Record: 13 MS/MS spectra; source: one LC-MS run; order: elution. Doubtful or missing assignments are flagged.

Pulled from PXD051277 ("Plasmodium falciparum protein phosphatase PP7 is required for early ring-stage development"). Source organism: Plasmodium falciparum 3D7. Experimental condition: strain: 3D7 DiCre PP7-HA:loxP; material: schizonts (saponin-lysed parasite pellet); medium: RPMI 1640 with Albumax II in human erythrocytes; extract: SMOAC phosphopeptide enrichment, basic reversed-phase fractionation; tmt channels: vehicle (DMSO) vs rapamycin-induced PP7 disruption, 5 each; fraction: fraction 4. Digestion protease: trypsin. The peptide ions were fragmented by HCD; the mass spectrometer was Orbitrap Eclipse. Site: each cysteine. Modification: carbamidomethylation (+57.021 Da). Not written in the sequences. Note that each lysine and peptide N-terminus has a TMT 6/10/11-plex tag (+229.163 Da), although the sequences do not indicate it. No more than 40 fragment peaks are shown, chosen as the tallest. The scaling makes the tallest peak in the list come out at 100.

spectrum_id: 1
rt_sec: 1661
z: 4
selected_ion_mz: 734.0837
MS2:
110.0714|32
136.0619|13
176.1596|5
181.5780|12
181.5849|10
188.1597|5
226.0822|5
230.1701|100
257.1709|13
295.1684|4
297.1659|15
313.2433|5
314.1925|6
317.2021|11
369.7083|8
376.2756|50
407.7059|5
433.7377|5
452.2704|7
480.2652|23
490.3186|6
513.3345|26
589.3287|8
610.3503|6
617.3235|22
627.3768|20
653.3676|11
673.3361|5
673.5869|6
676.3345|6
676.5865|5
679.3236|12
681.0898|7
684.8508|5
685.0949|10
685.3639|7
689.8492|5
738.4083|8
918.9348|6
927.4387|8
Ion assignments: 376.2756 (y1 +K), 513.3345 (y2 +H), 257.1709 (y2++), 627.3768 (y3 +N), 314.1925 (y3++), 295.1684 (y5+++ +QQ), 317.2021 (b1 +S), 480.2652 (b2 +Y), 617.3235 (b3 +H), 610.3503 (y3-NH3), 738.4083 (y4-NH3), 369.7083 (y4-NH3++), 433.7377 (y5-NH3++), 676.3345 (y9-H2O++), 407.7059 (b5-H3PO4++), 452.2704 (a2), 589.3287 (a3), 110.0714 (immonium H), 230.1701 (cleaved tag)
ID: SYHQS(+79.97)SS(+79.97)LRQNEENQQNHK via the M+1 peak - tentative; SYHQS(+79.97)S(+79.97)SLRQNEENQQNHK via the M+1 peak - tentative

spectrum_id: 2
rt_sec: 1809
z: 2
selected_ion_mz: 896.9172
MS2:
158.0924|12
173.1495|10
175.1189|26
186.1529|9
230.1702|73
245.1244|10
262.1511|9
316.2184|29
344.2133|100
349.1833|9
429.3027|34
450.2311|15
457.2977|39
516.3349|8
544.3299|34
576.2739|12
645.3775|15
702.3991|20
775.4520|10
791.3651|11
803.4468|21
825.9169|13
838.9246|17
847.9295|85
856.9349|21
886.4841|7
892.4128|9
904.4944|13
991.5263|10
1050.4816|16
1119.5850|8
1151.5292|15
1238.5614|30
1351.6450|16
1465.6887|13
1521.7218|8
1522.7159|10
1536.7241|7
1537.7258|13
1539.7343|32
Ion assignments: 175.1189 (y1 +R), 262.1511 (y2 +S), 349.1833 (y3 +S), 450.2311 (y4 +T), 344.2133 (b1 +N), 457.2977 (b2 +L), 544.3299 (b3 +S), 645.3775 (b4 +T), 702.3991 (b5 +G), 803.4468 (b6 +T), 904.4944 (b7 +T), 991.5263 (b8 +S), 1119.5850 (b9 +Q), 158.0924 (y1-NH3), 245.1244 (y2-NH3), 576.2739 (y6-H3PO4), 791.3651 (y8-H3PO4), 892.4128 (y9-H3PO4), 1050.4816 (y11-H3PO4), 1151.5292 (y12-H3PO4), 1238.5614 (y13-H3PO4), 1351.6450 (y14-H3PO4), 886.4841 (b7-H2O), 316.2184 (a1), 429.3027 (a2), 516.3349 (a3), 775.4520 (a6), 847.9295 (precursor-H3PO4++), 230.1702 (cleaved tag)
ID: NLSTGTTSQGS(+79.97)TSSR - good

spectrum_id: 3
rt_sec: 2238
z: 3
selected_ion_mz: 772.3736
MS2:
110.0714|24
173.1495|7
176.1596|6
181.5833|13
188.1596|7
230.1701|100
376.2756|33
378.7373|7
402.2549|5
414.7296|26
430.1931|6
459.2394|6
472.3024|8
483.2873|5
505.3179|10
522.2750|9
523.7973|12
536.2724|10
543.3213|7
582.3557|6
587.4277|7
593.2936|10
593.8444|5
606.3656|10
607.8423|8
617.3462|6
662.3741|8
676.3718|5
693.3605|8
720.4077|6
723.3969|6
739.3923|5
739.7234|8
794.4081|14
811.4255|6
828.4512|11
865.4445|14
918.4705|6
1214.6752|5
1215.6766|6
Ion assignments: 376.2756 (y1 +K), 505.3179 (y2 +E), 606.3656 (y3 +T), 720.4077 (y4 +N), 828.4512 (b6), 414.7296 (b6++), 536.2724 (b8++ +NE), 593.2936 (b9++ +N), 918.4705 (y6-H3PO4), 483.2873 (b3-NH3), 582.3557 (b4-NH3), 811.4255 (b6-NH3), 230.1701 (cleaved tag)
ID: GRGVNDNENIS(+79.97)ENTEK via the M+1 peak - firm

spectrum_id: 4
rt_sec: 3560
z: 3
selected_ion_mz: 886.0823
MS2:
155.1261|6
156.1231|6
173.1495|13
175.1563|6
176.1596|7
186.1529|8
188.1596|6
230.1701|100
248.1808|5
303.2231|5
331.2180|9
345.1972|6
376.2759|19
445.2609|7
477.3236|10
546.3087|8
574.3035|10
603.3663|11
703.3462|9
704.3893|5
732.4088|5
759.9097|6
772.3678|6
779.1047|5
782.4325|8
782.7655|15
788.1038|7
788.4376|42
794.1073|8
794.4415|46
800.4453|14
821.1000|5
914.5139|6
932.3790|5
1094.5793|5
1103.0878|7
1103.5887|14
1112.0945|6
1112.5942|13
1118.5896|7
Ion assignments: 376.2759 (y1 +K), 477.3236 (y2 +T), 331.2180 (b1 +T), 445.2609 (b2 +N), 574.3035 (b3 +E), 703.3462 (b4 +E), 603.3663 (y4-H3PO4), 732.4088 (y5-H3PO4), 772.3678 (b5-H3PO4), 303.2231 (a1), 546.3087 (a3), 230.1701 (cleaved tag)
ID: TNEES(+79.97)YKRS(+79.97)IEGS(+79.97)TK - tentative; TNEES(+79.97)Y(+79.97)KRSIEGS(+79.97)TK - speculative; TNEESY(+79.97)KRS(+79.97)IEGS(+79.97)TK - speculative

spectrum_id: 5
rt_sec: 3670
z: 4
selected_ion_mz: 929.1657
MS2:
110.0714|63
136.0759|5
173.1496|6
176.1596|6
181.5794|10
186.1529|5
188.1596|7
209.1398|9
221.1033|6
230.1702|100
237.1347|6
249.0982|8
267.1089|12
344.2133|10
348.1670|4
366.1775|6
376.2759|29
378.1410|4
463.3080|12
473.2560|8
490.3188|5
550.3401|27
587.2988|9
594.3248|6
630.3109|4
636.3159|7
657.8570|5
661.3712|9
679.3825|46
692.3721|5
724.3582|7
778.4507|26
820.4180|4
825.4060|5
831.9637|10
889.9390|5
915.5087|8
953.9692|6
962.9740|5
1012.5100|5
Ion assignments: 376.2759 (y1 +K), 463.3080 (y2 +S), 550.3401 (y3 +S), 679.3825 (y4 +E), 778.4507 (y5 +V), 915.5087 (y6 +H), 344.2133 (b1 +N), 473.2560 (b2 +E), 587.2988 (b3 +N), 724.3582 (b4 +H), 825.4060 (b5 +T), 661.3712 (y4-H2O), 820.4180 (b10-H3PO4++), 209.1398 (int(HV-CO)), 237.1347 (int(HV)), 249.0982 (int(EH-H2O)), 267.1089 (int(EH)), 348.1670 (int(EHV-H2O)), 366.1775 (int(EHV)), 110.0714 (immonium H), 230.1702 (cleaved tag)
ID: NENHTMKS(+79.97)QES(+79.97)S(+79.97)QVIEEEHVESSK - fair; NENHT(+79.97)MKSQES(+79.97)S(+79.97)QVIEEEHVESSK - speculative

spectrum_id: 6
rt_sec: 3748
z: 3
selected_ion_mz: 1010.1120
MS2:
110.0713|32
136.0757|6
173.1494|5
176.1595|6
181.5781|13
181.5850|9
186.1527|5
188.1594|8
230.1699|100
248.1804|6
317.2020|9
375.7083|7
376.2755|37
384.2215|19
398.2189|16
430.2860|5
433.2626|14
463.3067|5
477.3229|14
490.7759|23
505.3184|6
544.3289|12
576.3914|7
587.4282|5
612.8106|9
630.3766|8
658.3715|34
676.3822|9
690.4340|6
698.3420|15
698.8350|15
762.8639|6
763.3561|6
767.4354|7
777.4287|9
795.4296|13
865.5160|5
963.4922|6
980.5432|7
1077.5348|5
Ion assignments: 376.2755 (y1 +K), 477.3229 (y2 +T), 576.3914 (y3 +V), 690.4340 (y4 +N), 317.2020 (b1 +S), 430.2860 (b2 +L), 544.3289 (b3 +N), 658.3715 (b4 +N), 795.4296 (b5 +H), 398.2189 (b5++), 630.3766 (a4), 767.4354 (a5), 110.0713 (immonium H), 136.0757 (immonium Y), 230.1699 (cleaved tag)
ID: SLNNHIYCSM(+15.99)SES(+79.97)EEDDNVTK via the M+2 peak - speculative; SLNNHIYCS(+79.97)M(+15.99)SESEEDDNVTK via the M+2 peak - speculative; SLNNHIYCSM(+15.99)S(+79.97)ESEEDDNVTK via the M+2 peak - speculative; SLNNHIY(+79.97)CSM(+15.99)SESEEDDNVTK via the M+2 peak - speculative

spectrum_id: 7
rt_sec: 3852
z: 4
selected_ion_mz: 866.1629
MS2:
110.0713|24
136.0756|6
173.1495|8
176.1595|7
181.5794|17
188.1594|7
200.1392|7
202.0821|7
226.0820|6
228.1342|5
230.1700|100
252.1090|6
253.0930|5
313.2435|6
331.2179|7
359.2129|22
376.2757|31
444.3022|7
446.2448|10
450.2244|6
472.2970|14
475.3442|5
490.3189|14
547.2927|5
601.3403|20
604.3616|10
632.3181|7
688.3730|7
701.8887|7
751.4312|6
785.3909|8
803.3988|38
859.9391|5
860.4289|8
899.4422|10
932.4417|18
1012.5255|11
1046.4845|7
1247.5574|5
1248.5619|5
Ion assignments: 376.2757 (y1 +K), 359.2129 (b1 +E), 472.2970 (b2 +I), 601.3403 (b3 +E), 688.3730 (b4 +S), 803.3988 (b5 +D), 932.4417 (b6 +E), 1046.4845 (b7 +N), 1247.5574 (b9 +SN), 701.8887 (y8-H3PO4++), 859.9391 (y11-H3PO4++), 785.3909 (b5-H2O), 331.2179 (a1), 444.3022 (a2), 230.1700 (cleaved tag), 1248.5619 (b9 M+1)
ID: EIESDENSNIGNINSDNS(+79.97)NEENKK via the M+1 peak - fair; EIESDENSNIGNINS(+79.97)DNSNEENKK via the M+1 peak - speculative

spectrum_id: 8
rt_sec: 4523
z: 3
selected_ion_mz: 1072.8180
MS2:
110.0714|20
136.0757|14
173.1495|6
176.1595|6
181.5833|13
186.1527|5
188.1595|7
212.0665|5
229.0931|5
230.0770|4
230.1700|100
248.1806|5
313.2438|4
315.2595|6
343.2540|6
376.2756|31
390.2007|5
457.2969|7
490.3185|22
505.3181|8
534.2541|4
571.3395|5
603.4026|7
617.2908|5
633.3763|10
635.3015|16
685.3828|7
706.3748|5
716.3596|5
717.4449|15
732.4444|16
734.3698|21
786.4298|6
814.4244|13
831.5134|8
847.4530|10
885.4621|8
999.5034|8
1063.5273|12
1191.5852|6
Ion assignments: 376.2756 (y1 +K), 490.3185 (y2 +N), 603.4026 (y3 +I), 717.4449 (y4 +N), 343.2540 (b1 +I), 457.2969 (b2 +N), 571.3395 (b3 +N), 685.3828 (b4 +N), 814.4244 (b5 +E), 885.4621 (b6 +A), 999.5034 (b7 +N), 315.2595 (a1), 786.4298 (a5), 136.0757 (immonium Y), 230.1700 (cleaved tag)
ID: INNNEANY(+79.97)NNSEEDNNNNININK - tentative; INNNEANYNNS(+79.97)EEDNNNNININK - tentative

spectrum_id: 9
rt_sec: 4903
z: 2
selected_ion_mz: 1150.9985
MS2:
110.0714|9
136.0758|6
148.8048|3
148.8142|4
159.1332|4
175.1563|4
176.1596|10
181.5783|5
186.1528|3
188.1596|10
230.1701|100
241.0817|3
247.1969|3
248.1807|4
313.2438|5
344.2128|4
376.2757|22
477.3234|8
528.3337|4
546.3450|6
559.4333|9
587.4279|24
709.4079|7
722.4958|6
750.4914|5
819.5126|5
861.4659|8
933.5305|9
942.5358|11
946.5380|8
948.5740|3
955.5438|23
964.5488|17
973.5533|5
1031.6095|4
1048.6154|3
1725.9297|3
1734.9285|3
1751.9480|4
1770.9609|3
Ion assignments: 376.2757 (y1 +K), 477.3234 (y2 +T), 587.4279 (b1 +K), 750.4914 (b2 +Y), 546.3450 (y3-H3PO4), 709.4079 (y4-H3PO4), 819.5126 (b3-H3PO4), 1048.6154 (b5-H3PO4), 559.4333 (a1), 722.4958 (a2), 136.0758 (immonium Y), 230.1701 (cleaved tag)
ID: KYS(+79.97)QTS(+79.97)T(+79.97)YS(+79.97)TK - fair; KYSQT(+79.97)S(+79.97)T(+79.97)YS(+79.97)TK - speculative

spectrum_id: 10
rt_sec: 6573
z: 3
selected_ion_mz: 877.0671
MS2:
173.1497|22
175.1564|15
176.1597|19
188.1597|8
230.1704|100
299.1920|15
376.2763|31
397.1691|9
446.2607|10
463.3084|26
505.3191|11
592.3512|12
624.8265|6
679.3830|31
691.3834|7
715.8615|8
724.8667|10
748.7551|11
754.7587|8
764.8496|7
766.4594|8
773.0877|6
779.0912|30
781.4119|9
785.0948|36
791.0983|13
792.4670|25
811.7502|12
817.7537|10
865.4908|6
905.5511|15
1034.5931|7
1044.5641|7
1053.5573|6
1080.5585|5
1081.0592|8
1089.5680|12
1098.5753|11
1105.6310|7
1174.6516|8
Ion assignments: 376.2763 (y1 +K), 463.3084 (y2 +S), 592.3512 (y3 +E), 679.3830 (y4 +S), 792.4670 (y5 +L), 905.5511 (y6 +I), 1034.5931 (y7 +E), 1105.6310 (y8 +A), 397.1691 (b1 +S(+79.97)), 1174.6516 (y9-H3PO4), 766.4594 (y10-H3PO4++), 446.2607 (b2-H3PO4), 230.1704 (cleaved tag)
ID: S(+79.97)FCS(+79.97)EKS(+79.97)AEILSESK - firm

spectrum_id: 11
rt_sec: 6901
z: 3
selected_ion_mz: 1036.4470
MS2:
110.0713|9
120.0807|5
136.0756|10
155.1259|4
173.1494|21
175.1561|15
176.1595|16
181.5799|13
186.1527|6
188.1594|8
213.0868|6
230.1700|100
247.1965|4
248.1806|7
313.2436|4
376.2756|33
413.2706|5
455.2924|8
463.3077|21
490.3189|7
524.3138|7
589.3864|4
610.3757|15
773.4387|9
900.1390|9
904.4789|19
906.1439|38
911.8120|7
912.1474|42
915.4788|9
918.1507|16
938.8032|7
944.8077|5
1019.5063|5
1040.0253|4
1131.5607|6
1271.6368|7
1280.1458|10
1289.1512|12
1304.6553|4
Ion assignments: 376.2756 (y1 +K), 463.3077 (y2 +S), 610.3757 (y3 +F), 773.4387 (y4 +Y), 904.4789 (y5 +M), 1019.5063 (y6 +D), 455.2924 (b2-H3PO4), 120.0807 (immonium F), 136.0756 (immonium Y), 230.1700 (cleaved tag)
ID: S(+79.97)RSLAS(+79.97)S(+79.97)KYS(+79.97)NEDMYFSK - speculative; S(+79.97)RS(+79.97)LASS(+79.97)KYS(+79.97)NEDMYFSK - speculative; S(+79.97)RS(+79.97)LAS(+79.97)S(+79.97)KYSNEDMYFSK - speculative; S(+79.97)RS(+79.97)LAS(+79.97)SKYS(+79.97)NEDMYFSK - speculative

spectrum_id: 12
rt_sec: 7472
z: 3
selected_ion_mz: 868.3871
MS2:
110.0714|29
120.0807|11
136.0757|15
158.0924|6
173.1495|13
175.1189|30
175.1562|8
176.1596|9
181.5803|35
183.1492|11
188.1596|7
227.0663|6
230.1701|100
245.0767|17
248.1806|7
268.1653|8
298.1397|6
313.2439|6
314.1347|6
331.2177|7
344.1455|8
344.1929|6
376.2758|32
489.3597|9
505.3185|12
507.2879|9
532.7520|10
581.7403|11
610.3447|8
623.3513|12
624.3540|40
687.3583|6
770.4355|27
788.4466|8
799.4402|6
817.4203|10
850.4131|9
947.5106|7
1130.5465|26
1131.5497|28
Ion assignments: 175.1189 (y1 +R), 817.4203 (y6), 1130.5465 (y9 +PTD), 158.0924 (y1-NH3), 507.2879 (b3-H3PO4), 581.7403 (b9-H3PO4++), 110.0714 (immonium H), 230.1701 (cleaved tag), 1131.5497 (y9 M+1)
ID: AS(+79.97)HENTSGS(+79.97)LVPTDVLEWDR via the M+1 peak - speculative; AS(+79.97)HENTS(+79.97)GSLVPTDVLEWDR via the M+1 peak - speculative; ASHENT(+79.97)SGS(+79.97)LVPTDVLEWDR via the M+1 peak - speculative; ASHENTS(+79.97)GS(+79.97)LVPTDVLEWDR via the M+1 peak - speculative

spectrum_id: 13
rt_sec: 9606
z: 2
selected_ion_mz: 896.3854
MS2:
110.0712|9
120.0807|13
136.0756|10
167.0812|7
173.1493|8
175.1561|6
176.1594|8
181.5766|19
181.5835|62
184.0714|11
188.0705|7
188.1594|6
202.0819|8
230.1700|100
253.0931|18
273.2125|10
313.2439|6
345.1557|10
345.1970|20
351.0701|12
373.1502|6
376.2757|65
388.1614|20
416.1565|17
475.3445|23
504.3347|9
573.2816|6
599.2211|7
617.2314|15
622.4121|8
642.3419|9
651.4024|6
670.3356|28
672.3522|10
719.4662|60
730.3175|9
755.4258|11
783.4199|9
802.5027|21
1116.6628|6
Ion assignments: 376.2757 (y1 +K), 755.4258 (y4 +VS(+79.97)L), 345.1970 (b1 +D), 230.1700 (cleaved tag)
ID: DTNET(+79.97)S(+79.97)VS(+79.97)LK - speculative; DT(+79.97)NET(+79.97)SVS(+79.97)LK - speculative; DT(+79.97)NETS(+79.97)VS(+79.97)LK - speculative